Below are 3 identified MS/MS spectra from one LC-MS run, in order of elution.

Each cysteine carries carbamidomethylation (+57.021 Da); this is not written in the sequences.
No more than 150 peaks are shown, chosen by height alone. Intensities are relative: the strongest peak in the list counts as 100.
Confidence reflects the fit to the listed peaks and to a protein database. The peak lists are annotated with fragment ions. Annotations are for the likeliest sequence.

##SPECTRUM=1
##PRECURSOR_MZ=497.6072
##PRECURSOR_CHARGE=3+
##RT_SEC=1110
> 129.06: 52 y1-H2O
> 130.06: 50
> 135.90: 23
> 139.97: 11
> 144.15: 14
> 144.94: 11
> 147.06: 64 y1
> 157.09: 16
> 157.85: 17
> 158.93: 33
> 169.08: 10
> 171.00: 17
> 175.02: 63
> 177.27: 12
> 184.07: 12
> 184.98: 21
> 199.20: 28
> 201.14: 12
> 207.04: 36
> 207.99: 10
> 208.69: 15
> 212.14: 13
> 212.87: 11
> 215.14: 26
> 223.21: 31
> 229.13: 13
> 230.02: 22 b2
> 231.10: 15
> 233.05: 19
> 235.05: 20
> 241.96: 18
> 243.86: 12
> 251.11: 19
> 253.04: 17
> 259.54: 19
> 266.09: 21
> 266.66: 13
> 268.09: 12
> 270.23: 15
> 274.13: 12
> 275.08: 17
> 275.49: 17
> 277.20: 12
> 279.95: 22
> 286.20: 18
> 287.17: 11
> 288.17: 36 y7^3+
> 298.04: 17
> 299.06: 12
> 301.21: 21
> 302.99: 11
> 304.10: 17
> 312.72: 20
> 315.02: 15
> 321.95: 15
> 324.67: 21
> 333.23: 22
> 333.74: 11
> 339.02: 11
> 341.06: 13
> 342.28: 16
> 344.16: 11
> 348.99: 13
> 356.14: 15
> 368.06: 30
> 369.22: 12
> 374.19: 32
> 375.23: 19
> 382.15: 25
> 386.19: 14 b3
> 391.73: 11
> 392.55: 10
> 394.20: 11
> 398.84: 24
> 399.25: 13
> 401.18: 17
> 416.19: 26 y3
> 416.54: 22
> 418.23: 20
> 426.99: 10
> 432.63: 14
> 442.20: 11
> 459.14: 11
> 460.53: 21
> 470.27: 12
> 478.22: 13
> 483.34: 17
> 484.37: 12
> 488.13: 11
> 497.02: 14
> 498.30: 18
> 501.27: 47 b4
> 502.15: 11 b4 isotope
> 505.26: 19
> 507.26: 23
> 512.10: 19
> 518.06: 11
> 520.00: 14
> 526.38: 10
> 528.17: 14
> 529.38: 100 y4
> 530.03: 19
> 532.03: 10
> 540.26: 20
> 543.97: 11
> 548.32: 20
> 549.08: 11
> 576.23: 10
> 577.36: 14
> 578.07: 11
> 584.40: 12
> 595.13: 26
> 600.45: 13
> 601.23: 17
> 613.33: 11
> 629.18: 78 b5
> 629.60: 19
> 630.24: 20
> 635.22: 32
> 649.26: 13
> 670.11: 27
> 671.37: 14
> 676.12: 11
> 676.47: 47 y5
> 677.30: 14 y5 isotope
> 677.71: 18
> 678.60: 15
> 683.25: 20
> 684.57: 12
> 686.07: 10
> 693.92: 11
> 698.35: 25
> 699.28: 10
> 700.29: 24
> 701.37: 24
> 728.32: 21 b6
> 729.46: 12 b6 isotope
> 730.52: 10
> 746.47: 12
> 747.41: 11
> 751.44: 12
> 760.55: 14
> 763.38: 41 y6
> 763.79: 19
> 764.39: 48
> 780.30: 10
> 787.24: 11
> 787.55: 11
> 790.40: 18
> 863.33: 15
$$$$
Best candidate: NDRDQVSFLIRK (confidence 99%)
Measured neutral mass: 1489.800 Da
Residues the ladder does not order: N1-D2, I10-R11

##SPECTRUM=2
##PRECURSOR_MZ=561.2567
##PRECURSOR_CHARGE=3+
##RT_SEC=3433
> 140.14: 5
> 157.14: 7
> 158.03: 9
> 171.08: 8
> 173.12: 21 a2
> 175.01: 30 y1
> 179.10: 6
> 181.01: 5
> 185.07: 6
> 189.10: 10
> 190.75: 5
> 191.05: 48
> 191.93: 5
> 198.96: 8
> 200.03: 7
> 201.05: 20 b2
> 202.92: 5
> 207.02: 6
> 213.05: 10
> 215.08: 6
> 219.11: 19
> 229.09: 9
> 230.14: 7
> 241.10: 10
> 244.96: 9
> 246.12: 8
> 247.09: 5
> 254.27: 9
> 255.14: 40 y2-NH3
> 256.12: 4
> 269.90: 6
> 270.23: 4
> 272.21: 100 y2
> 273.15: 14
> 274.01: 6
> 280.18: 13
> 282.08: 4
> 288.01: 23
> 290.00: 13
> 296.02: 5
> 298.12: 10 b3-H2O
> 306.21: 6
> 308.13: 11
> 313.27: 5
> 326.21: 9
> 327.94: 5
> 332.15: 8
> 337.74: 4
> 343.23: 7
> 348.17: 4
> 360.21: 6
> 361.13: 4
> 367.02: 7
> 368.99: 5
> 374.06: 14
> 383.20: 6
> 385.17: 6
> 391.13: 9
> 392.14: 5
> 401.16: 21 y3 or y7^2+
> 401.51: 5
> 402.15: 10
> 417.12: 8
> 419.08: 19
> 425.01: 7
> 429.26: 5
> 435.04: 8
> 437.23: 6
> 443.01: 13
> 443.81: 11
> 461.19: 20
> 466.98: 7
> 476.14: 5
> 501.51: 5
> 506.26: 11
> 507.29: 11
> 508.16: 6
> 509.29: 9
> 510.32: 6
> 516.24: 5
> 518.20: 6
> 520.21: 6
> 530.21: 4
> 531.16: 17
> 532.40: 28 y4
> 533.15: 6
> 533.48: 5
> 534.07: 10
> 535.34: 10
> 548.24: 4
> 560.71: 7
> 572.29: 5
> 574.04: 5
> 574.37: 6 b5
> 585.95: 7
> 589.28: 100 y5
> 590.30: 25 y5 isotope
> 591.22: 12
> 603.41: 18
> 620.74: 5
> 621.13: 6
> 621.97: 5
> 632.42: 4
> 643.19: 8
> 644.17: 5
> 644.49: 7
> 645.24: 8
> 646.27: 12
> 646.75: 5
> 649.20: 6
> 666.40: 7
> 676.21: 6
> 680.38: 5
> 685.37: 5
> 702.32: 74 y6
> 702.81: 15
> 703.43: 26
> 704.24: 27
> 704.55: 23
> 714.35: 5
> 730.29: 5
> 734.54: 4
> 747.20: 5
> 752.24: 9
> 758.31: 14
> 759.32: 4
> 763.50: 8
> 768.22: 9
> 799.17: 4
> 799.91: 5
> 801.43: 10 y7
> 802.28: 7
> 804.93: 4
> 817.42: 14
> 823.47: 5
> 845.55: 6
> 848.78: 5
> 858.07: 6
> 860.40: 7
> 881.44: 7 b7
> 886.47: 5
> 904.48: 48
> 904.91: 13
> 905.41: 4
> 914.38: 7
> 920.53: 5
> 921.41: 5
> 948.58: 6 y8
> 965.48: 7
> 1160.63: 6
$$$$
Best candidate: ISDEECFVLGMEPR (confidence 99%)
Measured neutral mass: 1680.748 Da
Residues the ladder does not order: I1-S2, D3-E5, M11-E12

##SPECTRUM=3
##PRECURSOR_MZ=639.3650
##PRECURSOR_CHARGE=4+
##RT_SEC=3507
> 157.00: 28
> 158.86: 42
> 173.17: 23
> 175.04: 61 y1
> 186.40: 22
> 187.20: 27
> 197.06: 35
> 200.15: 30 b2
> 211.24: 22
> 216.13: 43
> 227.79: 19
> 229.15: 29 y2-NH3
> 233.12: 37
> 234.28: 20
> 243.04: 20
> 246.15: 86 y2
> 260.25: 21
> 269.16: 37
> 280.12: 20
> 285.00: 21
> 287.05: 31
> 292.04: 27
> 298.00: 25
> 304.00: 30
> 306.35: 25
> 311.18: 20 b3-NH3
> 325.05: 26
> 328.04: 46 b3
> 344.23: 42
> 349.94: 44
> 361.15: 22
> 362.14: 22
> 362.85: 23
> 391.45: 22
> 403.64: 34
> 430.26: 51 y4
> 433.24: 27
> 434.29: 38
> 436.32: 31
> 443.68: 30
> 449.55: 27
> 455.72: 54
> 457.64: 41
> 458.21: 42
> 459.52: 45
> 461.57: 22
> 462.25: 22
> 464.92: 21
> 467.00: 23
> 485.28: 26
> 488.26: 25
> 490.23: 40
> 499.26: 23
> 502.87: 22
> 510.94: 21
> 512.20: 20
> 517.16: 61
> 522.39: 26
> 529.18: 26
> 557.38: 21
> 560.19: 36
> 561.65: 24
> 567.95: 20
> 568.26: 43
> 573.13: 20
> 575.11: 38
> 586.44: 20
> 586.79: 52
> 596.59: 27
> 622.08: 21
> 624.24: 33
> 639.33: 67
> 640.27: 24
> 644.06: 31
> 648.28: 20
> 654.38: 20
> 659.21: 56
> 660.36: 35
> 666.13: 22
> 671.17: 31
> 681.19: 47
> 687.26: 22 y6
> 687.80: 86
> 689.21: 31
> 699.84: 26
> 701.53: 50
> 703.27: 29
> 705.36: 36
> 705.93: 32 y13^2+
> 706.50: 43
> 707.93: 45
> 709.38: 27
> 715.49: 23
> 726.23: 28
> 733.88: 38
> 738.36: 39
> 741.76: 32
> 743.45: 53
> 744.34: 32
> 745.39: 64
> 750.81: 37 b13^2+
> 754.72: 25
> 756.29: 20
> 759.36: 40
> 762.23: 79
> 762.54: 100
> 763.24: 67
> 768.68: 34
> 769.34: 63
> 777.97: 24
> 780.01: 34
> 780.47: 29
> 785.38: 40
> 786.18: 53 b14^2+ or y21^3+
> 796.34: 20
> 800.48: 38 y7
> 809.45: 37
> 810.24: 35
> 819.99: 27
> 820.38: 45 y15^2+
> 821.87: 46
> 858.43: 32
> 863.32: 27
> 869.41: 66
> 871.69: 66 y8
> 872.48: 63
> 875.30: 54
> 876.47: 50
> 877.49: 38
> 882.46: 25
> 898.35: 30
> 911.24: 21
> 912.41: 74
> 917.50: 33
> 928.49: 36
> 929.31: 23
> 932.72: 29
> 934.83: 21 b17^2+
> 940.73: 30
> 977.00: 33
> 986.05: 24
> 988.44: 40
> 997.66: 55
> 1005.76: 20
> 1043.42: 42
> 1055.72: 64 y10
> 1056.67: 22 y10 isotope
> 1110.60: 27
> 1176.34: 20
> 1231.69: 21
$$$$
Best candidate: QAQMSKELVELNKALALKEALAR (confidence 99%)
Measured neutral mass: 2553.431 Da
Residues the ladder does not order: Q1-A2, M4-L8, V9-E10, L11-K13, A14-L15, K18-E19, A20-L21

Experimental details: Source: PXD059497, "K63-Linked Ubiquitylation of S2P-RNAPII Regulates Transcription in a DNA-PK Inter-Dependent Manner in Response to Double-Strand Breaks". The biological source of the sample is Homo sapiens. The study examines which proteins interact with serine-2-phosphorylated RNA polymerase II (Polr2a) after DNA double-strand breaks. U2OS cells were left untreated or treated with neocarzinostatin for 30 minutes or 2 hours. Lysates were immunoprecipitated with an anti-S2P-RNAPII antibody or control IgG and analysed by label-free quantitation. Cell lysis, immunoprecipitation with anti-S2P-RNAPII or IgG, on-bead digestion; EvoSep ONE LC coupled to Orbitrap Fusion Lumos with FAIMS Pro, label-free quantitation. Sample conditions: strain: U2OS; material: cell lysate immunoprecipitate; treatment: neocarzinostatin; time: 2 h; antibody: S2P-RNAPII; extract: immunoprecipitation, on-bead digestion. The enzyme used for digestion was trypsin. Instrument and fragmentation method: Orbitrap Fusion Lumos, HCD. Low-resolution MS/MS; allow 0.5 m/z on fragment masses.